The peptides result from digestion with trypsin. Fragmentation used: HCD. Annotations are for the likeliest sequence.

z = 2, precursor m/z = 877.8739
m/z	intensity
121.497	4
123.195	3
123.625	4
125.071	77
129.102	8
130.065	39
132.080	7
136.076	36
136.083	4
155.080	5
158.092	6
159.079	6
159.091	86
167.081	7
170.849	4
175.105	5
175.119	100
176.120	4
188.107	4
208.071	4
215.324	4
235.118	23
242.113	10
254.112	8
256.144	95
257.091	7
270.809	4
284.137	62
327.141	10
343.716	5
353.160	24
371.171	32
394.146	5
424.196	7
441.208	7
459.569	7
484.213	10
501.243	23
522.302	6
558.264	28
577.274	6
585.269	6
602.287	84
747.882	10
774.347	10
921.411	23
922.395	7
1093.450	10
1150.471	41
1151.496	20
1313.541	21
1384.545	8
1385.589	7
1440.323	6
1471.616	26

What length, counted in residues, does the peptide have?
Residue count: 16.

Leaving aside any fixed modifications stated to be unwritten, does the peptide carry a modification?
No modifications to list.

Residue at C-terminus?
R (arginine).

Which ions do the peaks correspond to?
175.119 y1 +R, 501.243 y4 +PND, 602.287 y5 +T, 774.347 y7 +GD, 921.411 y8 +F, 1093.450 y10 +GD, 1150.471 y11 +G, 1313.541 y12 +Y, 1471.616 y14 +SA, 284.137 b2 +PW, 371.171 b3 +S, 158.092 y1-NH3, 484.213 y4-NH3, 585.269 y5-NH3, 353.160 b3-H2O, 424.196 b4-H2O, 256.144 a2, 136.076 immonium Y, 159.091 immonium W, 176.120 y1 iso1

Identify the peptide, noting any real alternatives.
PWSAYGGDFGDTPNDR - almost certain

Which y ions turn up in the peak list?
y1, y4, y5, y7, y8, y10, y11, y12 and y14.